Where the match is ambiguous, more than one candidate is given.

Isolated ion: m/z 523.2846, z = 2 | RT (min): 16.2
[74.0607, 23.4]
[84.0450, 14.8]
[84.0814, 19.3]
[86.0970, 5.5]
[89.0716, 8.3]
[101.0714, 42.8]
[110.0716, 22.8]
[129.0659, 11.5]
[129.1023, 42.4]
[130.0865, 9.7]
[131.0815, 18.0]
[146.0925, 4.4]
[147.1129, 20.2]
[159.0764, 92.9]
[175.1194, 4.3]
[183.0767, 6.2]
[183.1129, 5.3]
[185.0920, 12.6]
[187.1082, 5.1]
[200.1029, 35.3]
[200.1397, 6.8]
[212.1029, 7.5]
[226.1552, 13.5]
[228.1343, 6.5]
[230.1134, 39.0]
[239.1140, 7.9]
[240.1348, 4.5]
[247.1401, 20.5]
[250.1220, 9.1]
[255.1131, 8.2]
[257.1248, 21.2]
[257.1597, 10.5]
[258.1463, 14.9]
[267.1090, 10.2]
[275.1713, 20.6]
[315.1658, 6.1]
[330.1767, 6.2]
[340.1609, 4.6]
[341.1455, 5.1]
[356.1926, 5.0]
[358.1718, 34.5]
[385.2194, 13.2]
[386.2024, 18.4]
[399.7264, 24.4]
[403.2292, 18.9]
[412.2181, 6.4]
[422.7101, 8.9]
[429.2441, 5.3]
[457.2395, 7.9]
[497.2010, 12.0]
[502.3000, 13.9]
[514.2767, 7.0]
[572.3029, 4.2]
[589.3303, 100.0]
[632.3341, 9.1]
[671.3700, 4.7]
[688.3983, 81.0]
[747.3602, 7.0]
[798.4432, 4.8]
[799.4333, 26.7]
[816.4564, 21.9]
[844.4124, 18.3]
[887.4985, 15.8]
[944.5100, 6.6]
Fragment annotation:
| m/z | ion |
|---|---|
| 74.0607 | a(1) |
| 84.0450 | imm(Q-NH3) |
| 84.0814 | imm(K-NH3) |
| 101.0714 | imm(Q) |
| 129.0659 | int GA |
| 129.1023 | y(1)-H2O |
| 130.0865 | y(1)-NH3 |
| 131.0815 | a(2) |
| 147.1129 | y(1) |
| 159.0764 | b(2) |
| 187.1082 | int VS |
| 200.1029 | int AQ |
| 200.1397 | int QV-CO |
| 212.1029 | b(3)-H2O |
| 228.1343 | int QV |
| 230.1134 | b(3) |
| 257.1248 | int QQ |
| 257.1597 | y(2)-H2O |
| 258.1463 | y(2)-NH3 |
| 275.1713 | y(2) |
| 315.1658 | int QVS |
| 330.1767 | a(4) |
| 340.1609 | b(4)-H2O |
| 341.1455 | b(4)-NH3 |
| 356.1926 | int VQQ |
| 358.1718 | b(4) |
| 385.2194 | y(3)-H2O |
| 386.2024 | y(3)-NH3 |
| 399.7264 | y(7)-H2O^2+ |
| 403.2292 | y(3) |
| 429.2441 | a(5) |
| 457.2395 | b(5) |
| 502.3000 | y(4) |
| 514.2767 | prec-H2O^2+ |
| 572.3029 | y(5)-NH3 |
| 589.3303 | y(5) |
| 671.3700 | y(6)-NH3 |
| 688.3983 | y(6) |
| 798.4432 | y(7)-H2O |
| 799.4333 | y(7)-NH3 |
| 816.4564 | y(7) |
| 887.4985 | y(8) |
| 944.5100 | y(9) |
Proposed peptide: TGAQVSVQQK
Certainty: 99%
Modified residues: none; Error: -1.6 ppm; Matched intensity: 81%; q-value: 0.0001; Source protein: Integration host factor subunit beta (ihfB, A0A3G8M8F6); Location: 66-75; Neutral mass: 1044.555 Da; Residues whose order the peaks leave open: none

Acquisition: The sample derives from Methylocystis hydrogenophila. Recorded for this sample: strain: SC2; material: cells. Digestion: trypsin. Data were collected on Q Exactive.